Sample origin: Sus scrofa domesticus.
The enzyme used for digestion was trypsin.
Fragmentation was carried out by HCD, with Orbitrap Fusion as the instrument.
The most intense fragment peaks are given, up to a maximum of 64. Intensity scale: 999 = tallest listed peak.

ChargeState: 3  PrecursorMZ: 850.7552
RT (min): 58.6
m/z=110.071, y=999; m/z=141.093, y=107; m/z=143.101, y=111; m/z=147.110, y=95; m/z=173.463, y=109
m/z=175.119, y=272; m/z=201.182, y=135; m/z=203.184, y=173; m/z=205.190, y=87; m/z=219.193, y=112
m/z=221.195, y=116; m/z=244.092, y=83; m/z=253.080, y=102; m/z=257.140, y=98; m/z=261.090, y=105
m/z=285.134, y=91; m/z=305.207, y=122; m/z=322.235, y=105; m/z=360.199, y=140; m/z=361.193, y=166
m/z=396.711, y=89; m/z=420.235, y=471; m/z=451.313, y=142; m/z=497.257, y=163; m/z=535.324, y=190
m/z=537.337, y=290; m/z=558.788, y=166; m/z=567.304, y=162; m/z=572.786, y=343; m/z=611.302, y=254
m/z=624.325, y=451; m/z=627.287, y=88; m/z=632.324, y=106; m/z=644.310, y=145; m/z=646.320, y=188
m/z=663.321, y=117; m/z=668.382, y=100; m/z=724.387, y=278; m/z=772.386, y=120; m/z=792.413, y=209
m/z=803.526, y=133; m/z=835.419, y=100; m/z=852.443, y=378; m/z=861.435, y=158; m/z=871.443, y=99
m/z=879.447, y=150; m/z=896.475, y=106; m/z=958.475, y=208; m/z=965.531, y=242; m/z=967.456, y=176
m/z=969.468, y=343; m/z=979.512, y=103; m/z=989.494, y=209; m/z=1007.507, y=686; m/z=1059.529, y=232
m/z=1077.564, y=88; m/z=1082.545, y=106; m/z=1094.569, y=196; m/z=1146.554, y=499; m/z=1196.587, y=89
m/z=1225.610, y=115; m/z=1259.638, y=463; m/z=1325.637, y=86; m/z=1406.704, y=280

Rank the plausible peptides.
(+304.21)-DFGPASQHFLSTSVQGPWER
ID confidence: confident

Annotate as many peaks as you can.
110.07 Imm-H; 1007.51 b7; 1146.55 y10; 420.24 b1; 1259.64 y11; 624.33 b3; 572.79 b8++; 1406.70 y12; 175.12 y1; 1059.53 y9; 989.49 b7-H2O; 792.41 b5; 958.48 y8; 646.32 b9++; 567.30 b2; 861.44 b6-H2O; 879.45 b6; 644.31 y5; 772.39 y6; 979.51 a7; 871.44 y7; 257.14 HF-CO internal; 285.13 HF internal; 627.29 y5-NH3

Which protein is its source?
Dystrophin (DMD, Q5GN48), residues 3033 to 3052; number of other genes with the same peptide: 3.

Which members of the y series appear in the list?
y1, y5, y6, y7, y8, y9, y10, y11 and y12.

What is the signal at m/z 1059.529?
Peak m/z 1059.529 -> y9: the last 9 residues (TSVQGPWER), charge 1+.